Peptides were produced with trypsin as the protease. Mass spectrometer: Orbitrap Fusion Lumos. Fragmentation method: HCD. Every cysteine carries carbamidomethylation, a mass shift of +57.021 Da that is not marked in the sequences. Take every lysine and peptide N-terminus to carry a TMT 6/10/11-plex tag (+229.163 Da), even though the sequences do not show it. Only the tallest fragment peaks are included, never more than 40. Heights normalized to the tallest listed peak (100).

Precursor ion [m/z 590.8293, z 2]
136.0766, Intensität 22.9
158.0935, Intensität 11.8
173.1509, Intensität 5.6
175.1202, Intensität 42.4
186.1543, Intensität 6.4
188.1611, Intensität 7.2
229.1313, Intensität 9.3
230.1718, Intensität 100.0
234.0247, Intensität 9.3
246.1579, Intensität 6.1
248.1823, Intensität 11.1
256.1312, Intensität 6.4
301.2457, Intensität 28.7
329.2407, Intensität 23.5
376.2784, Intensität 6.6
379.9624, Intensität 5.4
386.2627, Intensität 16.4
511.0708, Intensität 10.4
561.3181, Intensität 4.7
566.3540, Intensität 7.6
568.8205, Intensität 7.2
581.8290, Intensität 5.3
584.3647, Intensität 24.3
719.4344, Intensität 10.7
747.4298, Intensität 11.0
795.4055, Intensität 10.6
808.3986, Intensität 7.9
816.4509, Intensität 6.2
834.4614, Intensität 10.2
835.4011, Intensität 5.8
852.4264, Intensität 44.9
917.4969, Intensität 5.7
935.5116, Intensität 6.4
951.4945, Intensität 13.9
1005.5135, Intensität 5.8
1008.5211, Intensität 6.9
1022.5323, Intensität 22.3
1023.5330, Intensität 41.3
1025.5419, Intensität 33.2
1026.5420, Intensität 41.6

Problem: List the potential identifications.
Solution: VGPTYSTAR
Est. probability: 99%
Other possibilities: none found

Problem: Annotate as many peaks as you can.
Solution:
  230.1718 cleaved tag
  852.4264 y8
  175.1202 y1
  301.2457 a1
  584.3647 b4
  329.2407 b1
  136.0766 imm Y
  386.2627 b2
  158.0935 y1-NH3
  747.4298 b5
  719.4344 a5
  795.4055 y7
  834.4614 b6
  229.1313 y2-NH3
  566.3540 b4-H2O
  256.1312 internal GPT
  935.5116 b7
  816.4509 b6-H2O
  246.1579 y2
  835.4011 y8-NH3
  917.4969 b7-H2O
  581.8290 precursor-H2O^2+